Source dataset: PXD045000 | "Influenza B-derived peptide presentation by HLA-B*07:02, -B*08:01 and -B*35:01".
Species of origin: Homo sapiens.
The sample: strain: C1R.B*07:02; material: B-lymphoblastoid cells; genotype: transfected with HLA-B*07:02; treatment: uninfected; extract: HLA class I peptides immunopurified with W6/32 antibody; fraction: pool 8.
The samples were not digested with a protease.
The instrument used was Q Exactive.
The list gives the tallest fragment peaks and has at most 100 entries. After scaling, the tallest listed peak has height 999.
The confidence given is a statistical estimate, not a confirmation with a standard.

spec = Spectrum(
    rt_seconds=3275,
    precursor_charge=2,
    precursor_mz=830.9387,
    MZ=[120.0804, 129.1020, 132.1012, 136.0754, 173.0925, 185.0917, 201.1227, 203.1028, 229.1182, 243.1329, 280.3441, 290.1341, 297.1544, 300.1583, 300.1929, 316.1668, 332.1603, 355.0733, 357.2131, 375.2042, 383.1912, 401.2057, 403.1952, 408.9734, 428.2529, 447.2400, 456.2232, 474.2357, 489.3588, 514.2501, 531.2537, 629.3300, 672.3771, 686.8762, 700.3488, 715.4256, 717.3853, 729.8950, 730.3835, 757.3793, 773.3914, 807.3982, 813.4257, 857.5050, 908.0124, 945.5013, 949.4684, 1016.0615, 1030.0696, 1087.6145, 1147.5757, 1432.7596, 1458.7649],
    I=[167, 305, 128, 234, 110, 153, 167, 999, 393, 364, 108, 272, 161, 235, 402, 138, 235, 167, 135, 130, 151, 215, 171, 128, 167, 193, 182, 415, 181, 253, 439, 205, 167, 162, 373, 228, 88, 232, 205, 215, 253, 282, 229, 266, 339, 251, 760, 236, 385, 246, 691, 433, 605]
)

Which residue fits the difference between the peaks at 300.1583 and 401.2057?
The peaks are 101.0474 apart, matching threonine (T) with residue mass 101.0477.

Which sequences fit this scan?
{"VEATLNFLKAHFSPS": 0.99}

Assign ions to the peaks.
* 203.10 = y2
* 290.13 = y3
* 773.39 = y7
* 1147.58 = y10
* 1432.76 = y13
* 229.12 = b2
* 300.16 = b3
* 401.21 = b4
* 1087.61 = b10
* 1458.76 = b13
* 729.90 = b13++
* 185.09 = y2-H2O
* 383.19 = b4-H2O
* 757.38 = b7-H2O
* 201.12 = a2
* 332.16 = internal FSP
* 375.20 = internal LNF
* 120.08 = imm F

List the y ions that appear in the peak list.
y2, y3, y7, y10 and y13.

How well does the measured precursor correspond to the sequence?
Referenced to the computed m/z of 830.9383, the error is +0.5 ppm.

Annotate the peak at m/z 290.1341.
At m/z 290.1341 the ion is y3, which denotes the last 3 residues (SPS), charge 1+.